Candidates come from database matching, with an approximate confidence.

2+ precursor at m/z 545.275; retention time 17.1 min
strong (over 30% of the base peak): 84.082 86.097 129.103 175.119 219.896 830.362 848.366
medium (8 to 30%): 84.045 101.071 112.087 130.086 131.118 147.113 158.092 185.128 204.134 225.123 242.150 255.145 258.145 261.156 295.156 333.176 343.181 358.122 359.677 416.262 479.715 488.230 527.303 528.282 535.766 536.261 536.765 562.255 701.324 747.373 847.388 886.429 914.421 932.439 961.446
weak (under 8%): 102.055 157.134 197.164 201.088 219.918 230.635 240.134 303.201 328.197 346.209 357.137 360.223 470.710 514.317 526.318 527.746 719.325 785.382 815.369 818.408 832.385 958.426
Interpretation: KLEEDEAQK (0.98)
Mods: none
Formula: C45H76N12O19
Intensity explained: 45%
Backbone bonds with an ion: 5 of 8
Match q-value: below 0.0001
Stretches of unproven order: E4-E6, A7-Q8
Peak identities: 84.045 imm E-H2O, 84.082 imm K-NH3, 86.097 imm L/I, 101.071 imm Q, 102.055 imm E, 129.103 y1-H2O, 130.086 y1-NH3, 147.113 y1, 258.145 y2-NH3, 328.197 y3-H2O, 346.209 y3, 536.765 precursor-NH3²⁺, 719.325 y6, 830.362 y7-H2O, 848.366 y7, 961.446 y8

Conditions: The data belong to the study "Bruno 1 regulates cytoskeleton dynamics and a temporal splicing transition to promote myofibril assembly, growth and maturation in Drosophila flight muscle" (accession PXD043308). Sample: Drosophila melanogaster. Sample conditions: material: flight muscle. Digested with trypsin. Instrument: Q Exactive HF, HCD.